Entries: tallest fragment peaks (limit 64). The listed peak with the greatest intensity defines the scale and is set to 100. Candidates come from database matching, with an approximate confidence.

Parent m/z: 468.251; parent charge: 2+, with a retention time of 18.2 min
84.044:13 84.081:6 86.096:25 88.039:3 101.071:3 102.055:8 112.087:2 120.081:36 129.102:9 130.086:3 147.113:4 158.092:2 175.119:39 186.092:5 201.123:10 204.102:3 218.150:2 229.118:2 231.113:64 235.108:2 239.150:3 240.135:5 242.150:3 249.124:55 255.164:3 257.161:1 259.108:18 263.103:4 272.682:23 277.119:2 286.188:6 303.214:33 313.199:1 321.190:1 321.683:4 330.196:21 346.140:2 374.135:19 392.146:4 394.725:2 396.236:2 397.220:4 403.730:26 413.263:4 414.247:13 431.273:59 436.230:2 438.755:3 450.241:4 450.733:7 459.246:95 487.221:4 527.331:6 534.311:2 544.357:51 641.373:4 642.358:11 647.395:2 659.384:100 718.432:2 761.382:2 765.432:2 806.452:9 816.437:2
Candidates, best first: {"EFDLQKR": "99%"}
Modified residues: none
Formula: C41H66N12O13
Bond coverage: 6 of 6
Source protein: Protein RETICULATA-RELATED 1, chloroplastic (KIW84_056920, A0A9D5ALS9)
Measured neutral mass: 934.487 Da
Order taken from the database: none
Ion assignments:
84.044 13 imm. E-H2O
84.081 6 imm. K-NH3
86.096 25 imm. L/I
88.039 3 imm. D
101.071 3 imm. Q
102.055 8 a1
112.087 2 imm. R-NH3
120.081 36 imm. F
129.102 9 ?
130.086 3 ?
147.113 4 ?
158.092 2 y1-NH3
175.119 39 y1
186.092 5 ?
201.123 10 int(DL-CO)
204.102 3 ?
218.150 2 ?
229.118 2 int(DL)
231.113 64 ?
235.108 2 int(FD-CO)
239.150 3 ?
240.135 5 ?
242.150 3 int(LQ)
249.124 55 a2
255.164 3 ?
257.161 1 int(QK)
259.108 18 b2-H2O
263.103 4 int(FD)
272.682 23 y4 2+
277.119 2 b2
286.188 6 y2-NH3
303.214 33 y2
313.199 1 ?
321.190 1 y5-H2O 2+
321.683 4 y5-NH3 2+
330.196 21 y5 2+
346.140 2 ?
374.135 19 b3-H2O
392.146 4 b3
394.725 2 y6-H2O 2+
396.236 2 ?
397.220 4 ?
403.730 26 y6 2+
413.263 4 y3-H2O
414.247 13 y3-NH3
431.273 59 y3
436.230 2 ?
438.755 3 ?
450.241 4 ?
450.733 7 ?
459.246 95 precursor-H2O 2+
487.221 4 b4-H2O
527.331 6 y4-NH3
534.311 2 ?
544.357 51 y4
641.373 4 y5-H2O
642.358 11 y5-NH3
647.395 2 ?
659.384 100 y5
718.432 2 ?
761.382 2 b6
765.432 2 ?
806.452 9 y6
816.437 2 ?

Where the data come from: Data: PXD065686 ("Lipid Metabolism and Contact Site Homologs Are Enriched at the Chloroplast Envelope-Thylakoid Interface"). The sample comes from Lathyrus oleraceus. Proteolysis was carried out with trypsin. MS/MS acquired on Orbitrap Eclipse.